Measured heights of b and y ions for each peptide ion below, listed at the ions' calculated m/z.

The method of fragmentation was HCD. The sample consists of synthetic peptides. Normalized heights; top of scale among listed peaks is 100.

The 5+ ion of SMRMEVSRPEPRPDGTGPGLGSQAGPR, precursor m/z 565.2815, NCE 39
136.589 2 y2++
165.100 3 y3++
175.119 22 y1
188.094 1 b3++
200.619 2 y4++
219.080 3 b2
264.648 2 y5++
272.172 12 y2
308.164 1 y6++
318.136 1 b5++
329.193 64 y3
375.181 7 b3
393.217 1 y8++
400.230 94 y4
486.243 2 b12+++
489.236 21 b8++
506.221 2 b4
518.594 1 b13+++
528.289 28 y5
537.763 3 b9++
556.936 29 b14+++
575.943 3 b15+++
602.284 29 b10++
609.626 4 b16+++
615.321 19 y6
628.633 51 b17+++
635.264 8 b5
650.810 1 b11++
660.984 11 b18+++
672.342 42 y7
679.991 100 b19+++
697.023 2 y21+++
717.686 9 b20+++
730.045 1 y22+++
734.332 3 b6
736.693 13 b21+++
765.704 2 b22+++
773.060 1 y23+++
777.387 1 b13++
785.426 2 y8
808.390 2 b23+++
810.416 2 y17++
821.364 2 b7
834.901 1 b14++
842.448 4 y9
874.937 1 y18++
883.427 1 b26+++
923.464 1 y19++
942.446 2 b17++
1019.483 3 b19++
1154.591 1 y13

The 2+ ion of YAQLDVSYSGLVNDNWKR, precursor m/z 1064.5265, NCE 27
175.119 26 y1
235.108 11 b2
303.214 11 y2
363.166 50 b3
476.250 8 b4
489.293 8 y3
591.277 46 b5
603.336 30 y4
690.346 32 b6
718.363 17 y5
769.392 15 y13++
777.378 8 b7
826.905 6 y14++
832.406 35 y6
883.447 17 y15++
931.474 25 y7
940.441 7 b8
947.476 19 y16++
982.995 7 y17++
1027.473 7 b9
1044.558 7 y8
1101.580 33 y9
1188.612 60 y10
1351.675 41 y11
1438.707 100 y12
1537.776 34 y13
1652.803 30 y14

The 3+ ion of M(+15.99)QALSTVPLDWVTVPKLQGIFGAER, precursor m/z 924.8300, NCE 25
175.119 7 y1
276.101 63 b2
347.138 83 b3
432.220 11 y4
460.222 39 b4
547.254 11 b5
608.346 12 y11++
648.302 3 b6
657.880 3 y12++
747.371 12 b7
749.394 4 y7
850.978 10 y15++
908.491 4 y16++
965.033 4 y17++
1013.560 100 y18++
1063.094 29 y19++
1113.618 36 y20++
1157.134 79 y21++
1213.676 53 y22++
1215.684 36 y11
1249.194 39 y23++
1314.753 5 y12
1415.801 6 y13

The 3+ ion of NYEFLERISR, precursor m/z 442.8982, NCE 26
175.119 5 y1
266.172 5 y4++
278.114 5 b2
330.693 8 y5++
375.235 2 y3
387.235 19 y6++
460.769 74 y7++
525.291 100 y8++
606.822 26 y9++

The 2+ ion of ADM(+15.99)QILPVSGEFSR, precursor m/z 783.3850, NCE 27
175.119 1 y1
187.071 1 b2
262.151 1 y2
334.107 7 b3
409.219 2 y3
439.722 1 y8++
462.165 18 b4
496.264 1 y9++
538.262 1 y4
575.249 24 b5
595.283 4 y5
682.315 8 y6
688.333 11 b6
690.353 1 y12++
781.384 2 y7
785.386 1 b7
878.437 100 y8
884.455 1 b8
971.487 1 b9
991.521 49 y9
1104.605 11 y10
1232.663 5 y11

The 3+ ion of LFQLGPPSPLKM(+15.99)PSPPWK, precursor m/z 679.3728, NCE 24
147.113 2 y1
261.160 17 b2
356.195 1 y6++
389.218 40 b3
429.713 1 y7++
493.760 2 y8++
502.302 11 b4
527.298 6 y4
550.302 1 y9++
559.324 8 b5
598.828 5 y10++
642.344 5 y11++
656.377 1 b6
663.368 2 b12++
690.871 5 y12++
711.382 8 y6
739.397 60 y13++
767.908 100 y14++
824.450 53 y15++
840.461 1 b8
852.463 1 b16++
858.418 2 y7
888.479 36 y16++
962.013 4 y17++
986.513 1 y8
1050.598 1 b10
1196.650 1 y10
1380.734 1 y12

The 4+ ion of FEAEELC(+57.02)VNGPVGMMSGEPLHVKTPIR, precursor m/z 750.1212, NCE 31
175.119 100 y1
277.118 94 b2
348.155 40 b3
385.256 41 y3
425.767 33 y7++
486.303 41 y4
530.835 77 y9++
606.241 32 b5
614.398 53 y5
623.867 40 y11++
667.383 79 y12++
713.467 53 y6
732.903 76 y13++
798.423 34 y14++
826.934 89 y15++
850.526 27 y7
924.995 20 y17++
1060.663 52 y9

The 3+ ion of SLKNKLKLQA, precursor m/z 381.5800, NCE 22
201.123 20 b2
218.114 3 y2
286.182 6 b5++
286.692 9 y5++
342.724 15 b6++
350.739 2 y6++
406.771 6 b7++
407.761 6 y7++
443.261 6 b4
459.293 20 y4
471.808 100 y8++
527.343 54 b9++
528.350 29 y9++
571.356 8 b5
572.377 14 y5
684.440 1 b6
700.472 1 y6
812.535 1 b7
814.515 2 y7

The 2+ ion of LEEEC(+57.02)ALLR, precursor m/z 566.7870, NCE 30
175.119 37 y1
243.134 41 b2
288.203 18 y2
316.681 4 y5++
372.177 6 b3
401.287 10 y3
445.724 4 y7++
472.324 10 y4
632.355 30 y5
761.397 26 y6
890.440 100 y7
1019.483 25 y8

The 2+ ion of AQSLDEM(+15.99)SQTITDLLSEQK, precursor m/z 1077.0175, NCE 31
147.113 12 y1
200.103 43 b2
275.171 24 y2
287.135 36 b3
404.214 17 y3
491.246 100 y4
515.246 9 b5
604.330 49 y5
717.414 35 y6
791.324 8 b7
832.441 29 y7
933.489 68 y8
1046.573 39 y9
1147.620 50 y10
1275.679 17 y11
1362.711 40 y12
1509.746 11 y13
1638.789 8 y14
1753.816 13 y15

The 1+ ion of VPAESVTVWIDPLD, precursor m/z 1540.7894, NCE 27
344.182 13 y3
484.240 14 b5
583.309 17 b6
684.356 51 b7
758.372 25 y6
783.425 91 b8
857.440 13 y7
969.504 47 b9
1082.588 66 b10
1197.615 100 b11
1407.752 11 b13

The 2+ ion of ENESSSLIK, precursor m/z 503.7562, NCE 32
147.113 82 y1
244.093 24 b2
260.197 53 y2
274.176 1 y5++
317.692 1 y6++
373.135 8 b3
373.281 16 y3
382.213 1 y7++
439.235 1 y8++
460.313 37 y4
547.345 89 y5
634.377 100 y6
747.316 1 b7
763.420 55 y7
877.463 8 y8